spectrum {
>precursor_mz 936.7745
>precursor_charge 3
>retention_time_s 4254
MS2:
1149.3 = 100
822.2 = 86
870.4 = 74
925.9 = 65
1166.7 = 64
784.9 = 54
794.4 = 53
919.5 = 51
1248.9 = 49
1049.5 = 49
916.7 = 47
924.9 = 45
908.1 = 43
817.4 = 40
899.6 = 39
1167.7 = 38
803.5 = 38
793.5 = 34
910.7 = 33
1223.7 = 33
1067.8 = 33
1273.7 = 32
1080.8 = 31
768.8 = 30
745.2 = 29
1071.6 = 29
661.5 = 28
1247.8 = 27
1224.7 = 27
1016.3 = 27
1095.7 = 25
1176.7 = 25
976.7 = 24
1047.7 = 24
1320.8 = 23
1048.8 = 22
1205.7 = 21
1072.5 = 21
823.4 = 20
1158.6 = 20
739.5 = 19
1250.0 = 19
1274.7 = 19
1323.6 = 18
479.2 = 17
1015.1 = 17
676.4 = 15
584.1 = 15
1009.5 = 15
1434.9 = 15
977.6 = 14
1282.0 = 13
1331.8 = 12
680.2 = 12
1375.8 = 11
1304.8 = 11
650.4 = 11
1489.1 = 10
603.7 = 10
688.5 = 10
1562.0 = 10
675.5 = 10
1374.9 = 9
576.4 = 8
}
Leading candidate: GPHAEVSSGSPRPQPTGRHSAGHC[Carbamidomethyl]DAR (85%)
Elemental formula: C113H178N44O39S; Monoisotopic mass: 2807.3019 Da; Share of listed intensity explained: 19%; Backbone bonds with an ion: 5 of 26; Observed mass: 2807.302 Da
Matched peaks:
y10++: 584.1
a7: 650.4
b20+++: 675.5
b16++: 793.5
b17++: 822.2
b21++: 1047.7
y10: 1166.7
y10 isotope: 1167.7
y11-H2O: 1205.7
y11 or y23++: 1223.7
b25++: 1282.0

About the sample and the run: Proteins were cut into peptides with trypsin. Low-resolution MS/MS; allow 0.5 m/z on fragment masses.